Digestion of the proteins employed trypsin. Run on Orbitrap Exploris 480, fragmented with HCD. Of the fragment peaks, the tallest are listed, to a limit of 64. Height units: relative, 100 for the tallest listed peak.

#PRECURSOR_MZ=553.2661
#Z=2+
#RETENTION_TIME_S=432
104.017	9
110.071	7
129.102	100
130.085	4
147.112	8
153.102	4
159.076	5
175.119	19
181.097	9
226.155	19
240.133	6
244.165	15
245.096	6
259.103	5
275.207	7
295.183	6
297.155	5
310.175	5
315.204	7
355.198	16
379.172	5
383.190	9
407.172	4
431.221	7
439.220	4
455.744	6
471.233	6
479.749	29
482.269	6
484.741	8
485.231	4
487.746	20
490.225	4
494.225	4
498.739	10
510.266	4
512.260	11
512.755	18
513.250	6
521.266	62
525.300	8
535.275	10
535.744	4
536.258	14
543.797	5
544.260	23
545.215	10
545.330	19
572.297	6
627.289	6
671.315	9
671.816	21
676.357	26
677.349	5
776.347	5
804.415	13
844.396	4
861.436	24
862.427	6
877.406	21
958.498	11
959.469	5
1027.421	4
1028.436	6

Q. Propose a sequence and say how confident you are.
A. M(+15.99)PGQMGNAKR - very high

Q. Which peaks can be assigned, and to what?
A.
ion	m/z
y1	175.12
b2-64	181.10
b2	245.10
y8^2+	431.22
y9-17^2+	471.23
y9^2+	479.75
prec-64^2+	521.27
prec-18^2+	544.26
y6	676.36
y7	804.42
y8	861.44
y9	958.50

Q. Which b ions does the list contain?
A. b2.

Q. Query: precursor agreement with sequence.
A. Compared with the calculated m/z (553.2657), the error amounts to +0.7 ppm.